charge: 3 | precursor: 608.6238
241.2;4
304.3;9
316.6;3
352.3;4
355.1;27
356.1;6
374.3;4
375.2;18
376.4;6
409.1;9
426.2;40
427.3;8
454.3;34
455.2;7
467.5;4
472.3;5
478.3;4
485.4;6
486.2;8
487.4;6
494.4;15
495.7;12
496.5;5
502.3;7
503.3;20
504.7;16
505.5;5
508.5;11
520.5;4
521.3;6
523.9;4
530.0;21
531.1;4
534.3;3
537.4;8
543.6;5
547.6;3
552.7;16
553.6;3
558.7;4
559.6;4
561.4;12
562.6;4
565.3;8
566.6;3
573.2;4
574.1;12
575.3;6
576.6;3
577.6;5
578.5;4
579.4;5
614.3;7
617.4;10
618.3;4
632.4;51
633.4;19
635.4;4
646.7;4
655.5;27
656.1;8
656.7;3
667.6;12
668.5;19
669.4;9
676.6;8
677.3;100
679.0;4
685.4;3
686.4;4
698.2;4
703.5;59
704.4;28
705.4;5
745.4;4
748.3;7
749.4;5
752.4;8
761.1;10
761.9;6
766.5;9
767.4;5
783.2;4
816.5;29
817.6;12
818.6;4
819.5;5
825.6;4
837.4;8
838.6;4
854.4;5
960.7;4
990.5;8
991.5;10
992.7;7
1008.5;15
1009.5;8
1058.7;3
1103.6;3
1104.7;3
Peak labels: none made
Possible identities: unassigned
Measured neutral mass: 1822.850 Da

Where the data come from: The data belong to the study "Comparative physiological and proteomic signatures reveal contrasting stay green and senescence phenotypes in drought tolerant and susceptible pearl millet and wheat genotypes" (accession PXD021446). Species listed for the study: Triticum aestivum and [Pennisetum] glaucum subsp. monodii. Sample conditions: extract: total protein, SDS-PAGE pre-fractionated, in-gel tryptic digest. Proteins were digested with trypsin. Acquisition details: instrument LTQ Orbitrap Elite, fragmentation CID. The fragment scans are low resolution (about ±0.5 m/z).